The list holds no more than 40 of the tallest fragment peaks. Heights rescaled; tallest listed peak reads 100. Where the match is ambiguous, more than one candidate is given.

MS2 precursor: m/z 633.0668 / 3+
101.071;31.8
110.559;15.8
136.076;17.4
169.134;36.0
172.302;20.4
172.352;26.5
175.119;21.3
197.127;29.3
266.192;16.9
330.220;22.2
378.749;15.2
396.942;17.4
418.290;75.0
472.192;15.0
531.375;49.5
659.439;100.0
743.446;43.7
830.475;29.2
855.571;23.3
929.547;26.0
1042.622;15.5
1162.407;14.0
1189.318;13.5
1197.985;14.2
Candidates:
1. [iTRAQ8plex]-LLQPVIVSPSGTILR [0.90]
Modifications: an iTRAQ 8-plex tag on the N-terminus
Formula: C80[13C]7H153N22[15N]O23
Explained intensity: 70%
Backbone bonds with an ion: 8 of 14
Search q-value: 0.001
Matched peaks: 101.071: Q immonium, 169.134: int PV-CO, 175.119: y(1), 197.127: int PV, 418.290: b(1), 531.375: b(2), 659.439: b(3), 743.446: y(7), 830.475: y(8), 855.571: b(5), 929.547: y(9), 1042.622: y(10)

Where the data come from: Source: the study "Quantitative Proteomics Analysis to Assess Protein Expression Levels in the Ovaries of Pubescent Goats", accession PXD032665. Organism(s): Capra hircus. The protease here was trypsin. Data were collected on Q Exactive HF.